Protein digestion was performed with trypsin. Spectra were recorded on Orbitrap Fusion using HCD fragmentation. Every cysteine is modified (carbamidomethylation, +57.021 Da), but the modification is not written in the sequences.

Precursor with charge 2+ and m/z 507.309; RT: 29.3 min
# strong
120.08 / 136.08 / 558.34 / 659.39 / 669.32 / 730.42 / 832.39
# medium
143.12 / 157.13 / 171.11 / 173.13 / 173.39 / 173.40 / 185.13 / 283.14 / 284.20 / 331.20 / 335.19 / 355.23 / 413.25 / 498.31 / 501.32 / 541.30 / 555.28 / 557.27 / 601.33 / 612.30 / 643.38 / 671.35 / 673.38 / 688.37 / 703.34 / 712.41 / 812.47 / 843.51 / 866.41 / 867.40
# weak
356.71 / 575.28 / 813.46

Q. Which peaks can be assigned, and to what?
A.
  501.32 y_5
  558.34 y_6 +G
  659.39 y_7 +T
  730.42 y_8 +A
  843.51 y_9 +L
  171.11 b_2 +GL
  284.20 b_3 +L
  355.23 b_4 +A
  712.41 y_8-18
  356.71 y_8-18^2
  413.25 y_9-18^2
  143.12 a_2
  498.31 precursor-18^2
  157.13 int(LA-28)
  185.13 int(LA)

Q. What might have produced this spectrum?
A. {"GLLATGGGLVR": 0.99}

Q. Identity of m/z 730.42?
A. The peak at m/z 730.42 comes from y_8, that is, the last 8 residues (ATGGGLVR), charge 1+.

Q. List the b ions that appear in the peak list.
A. b2, b3 and b4.

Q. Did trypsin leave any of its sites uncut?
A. Missed cleavages: none.